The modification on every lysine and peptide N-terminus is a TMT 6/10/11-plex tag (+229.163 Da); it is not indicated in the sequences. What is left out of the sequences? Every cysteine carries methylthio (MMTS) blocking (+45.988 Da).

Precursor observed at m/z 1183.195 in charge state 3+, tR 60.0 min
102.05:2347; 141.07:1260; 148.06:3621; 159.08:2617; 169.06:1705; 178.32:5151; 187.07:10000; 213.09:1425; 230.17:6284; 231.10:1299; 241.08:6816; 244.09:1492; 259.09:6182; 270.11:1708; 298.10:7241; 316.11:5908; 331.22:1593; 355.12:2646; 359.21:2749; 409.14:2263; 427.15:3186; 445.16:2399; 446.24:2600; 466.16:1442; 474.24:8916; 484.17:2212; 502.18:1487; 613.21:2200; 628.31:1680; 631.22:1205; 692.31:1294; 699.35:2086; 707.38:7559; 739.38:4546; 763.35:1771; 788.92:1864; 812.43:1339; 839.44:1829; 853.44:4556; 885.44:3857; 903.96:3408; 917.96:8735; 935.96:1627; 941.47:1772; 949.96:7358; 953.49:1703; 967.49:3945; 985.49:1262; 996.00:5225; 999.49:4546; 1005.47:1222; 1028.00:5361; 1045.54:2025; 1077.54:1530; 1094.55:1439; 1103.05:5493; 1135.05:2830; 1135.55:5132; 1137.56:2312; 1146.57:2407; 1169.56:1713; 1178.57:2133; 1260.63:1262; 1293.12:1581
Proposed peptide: EDM[Oxidation]AALEKDYEEVGVDSVEGEGEEEGEE
Reliability: almost certain, 99%
Elemental formula: C141[13C]8H229N31[15N]2O64S | Calculated mass: 3546.5609 Da | Backbone bonds with an ion: 14 of 27 | Observed mass: 3546.563 Da | Order not shown by the fragments: M3-A4, L6-E7, K8-D9, Y10-E11, V18-E27
Annotation: {"immonium E": 102.05, "y(1)": 148.06, "cleaved tag": 230.17, "internal GEG": 244.09, "y(2)-18": 259.09, "y(3)-18": 316.11, "a(1)": 331.22, "b(1)": 359.21, "y(4)-18": 445.16, "a(2)": 446.24, "b(2)": 474.24, "b(4)-64": 628.31, "b(4)": 692.31, "b(5)-64": 699.35, "b(9)^2": 739.38, "b(5)": 763.35, "b(6)-64": 812.43, "b(11)^2": 885.44, "b(7)-64": 941.47, "b(12)^2": 949.96, "b(13)^2": 999.49, "b(7)": 1005.47, "b(14)^2": 1028.00, "b(15)^2": 1077.54, "b(16)^2": 1135.05, "b(16)^2 isotope": 1135.55, "b(17)-18^2": 1169.56, "b(17)^2": 1178.57}

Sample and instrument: The specimen is from Mus musculus. Recorded for this sample: strain: C57BL/6J; material: quadriceps muscle; extract: TiO2 phosphopeptide enrichment (acetyl-lysine flow-through); sex: female; mixed groups: young, aged, aged + Corylin, pooled reference. The enzyme used for digestion was trypsin. The instrument in this experiment was Orbitrap Fusion Lumos.